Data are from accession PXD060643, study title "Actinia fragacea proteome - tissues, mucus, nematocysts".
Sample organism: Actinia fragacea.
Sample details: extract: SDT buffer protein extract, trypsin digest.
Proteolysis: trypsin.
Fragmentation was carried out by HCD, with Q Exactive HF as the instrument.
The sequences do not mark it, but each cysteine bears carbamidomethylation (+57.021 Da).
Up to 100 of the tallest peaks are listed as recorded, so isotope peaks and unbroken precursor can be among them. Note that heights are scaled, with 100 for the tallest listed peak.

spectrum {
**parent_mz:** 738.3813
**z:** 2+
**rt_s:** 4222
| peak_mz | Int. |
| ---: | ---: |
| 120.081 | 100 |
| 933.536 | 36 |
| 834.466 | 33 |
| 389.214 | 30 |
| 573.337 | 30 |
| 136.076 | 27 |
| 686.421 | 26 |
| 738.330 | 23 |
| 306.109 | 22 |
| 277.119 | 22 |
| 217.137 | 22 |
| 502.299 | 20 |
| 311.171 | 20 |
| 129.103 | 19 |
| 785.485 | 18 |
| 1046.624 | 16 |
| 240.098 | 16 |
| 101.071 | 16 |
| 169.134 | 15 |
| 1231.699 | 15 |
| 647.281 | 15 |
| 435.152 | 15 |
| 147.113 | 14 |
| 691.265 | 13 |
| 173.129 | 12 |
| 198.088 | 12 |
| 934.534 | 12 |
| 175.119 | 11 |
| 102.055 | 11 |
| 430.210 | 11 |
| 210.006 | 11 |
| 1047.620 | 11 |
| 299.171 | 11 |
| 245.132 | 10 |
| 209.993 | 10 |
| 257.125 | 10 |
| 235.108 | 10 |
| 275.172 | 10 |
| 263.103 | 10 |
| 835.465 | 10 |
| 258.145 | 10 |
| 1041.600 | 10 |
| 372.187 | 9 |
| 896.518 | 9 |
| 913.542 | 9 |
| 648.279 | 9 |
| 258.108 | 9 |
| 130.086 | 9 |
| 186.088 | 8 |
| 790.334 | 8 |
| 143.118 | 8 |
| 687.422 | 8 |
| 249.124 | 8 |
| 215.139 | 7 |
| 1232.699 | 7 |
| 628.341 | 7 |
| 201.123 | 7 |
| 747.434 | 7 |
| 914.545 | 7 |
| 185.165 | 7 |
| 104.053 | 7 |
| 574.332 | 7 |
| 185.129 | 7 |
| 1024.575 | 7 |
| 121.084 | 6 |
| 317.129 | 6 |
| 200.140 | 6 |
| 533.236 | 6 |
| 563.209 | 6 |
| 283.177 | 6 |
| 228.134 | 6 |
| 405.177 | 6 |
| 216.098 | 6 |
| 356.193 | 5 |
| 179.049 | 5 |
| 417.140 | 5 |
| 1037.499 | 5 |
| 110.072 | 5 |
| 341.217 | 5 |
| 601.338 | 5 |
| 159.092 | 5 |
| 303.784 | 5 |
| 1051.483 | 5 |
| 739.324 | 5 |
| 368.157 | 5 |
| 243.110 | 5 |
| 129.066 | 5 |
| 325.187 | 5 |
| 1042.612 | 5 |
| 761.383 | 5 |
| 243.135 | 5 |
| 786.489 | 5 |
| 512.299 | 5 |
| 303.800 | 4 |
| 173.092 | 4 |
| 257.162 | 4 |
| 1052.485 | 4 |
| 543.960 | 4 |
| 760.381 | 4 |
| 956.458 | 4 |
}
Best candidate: (carb)-DFEQQVLALNQK
Posterior probability: 85%
Could also be: none of these (15%)
Mods: carbamylation on the N-terminus
Chemical formula: C64H102N18O22
Calculated monoisotopic mass: 1474.7416 Da
Precursor error: +4.4 ppm
Matched intensity: 44%
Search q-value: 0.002
Observed mass: 1474.748 Da
Order taken from the database: D1-F2
Ion assignments:
mz,ion
120.081,imm F
389.214,y3
573.337,y5
686.421,y6
306.109,b2
502.299,y4
129.103,y1-H2O
785.485,y7
101.071,imm Q
435.152,b3
147.113,y1
691.265,b5
102.055,imm E
299.171,internal-ALN
275.172,y2
258.145,y2-NH3
1041.600,y9
372.187,y3-NH3
896.518,y8-NH3
913.542,y8
130.086,y1-NH3
790.334,b6
687.422,y6 isotope
914.545,y8 isotope
1024.575,y9-NH3
121.084,imm F isotope
533.236,internal-FEQQ
563.209,b4
405.177,internal-FEQ
356.193,internal-QQV
417.140,b3-H2O
341.217,internal-QVL
1042.612,y9 isotope
786.489,y7 isotope
257.162,y2-H2O
956.458,b8-H2O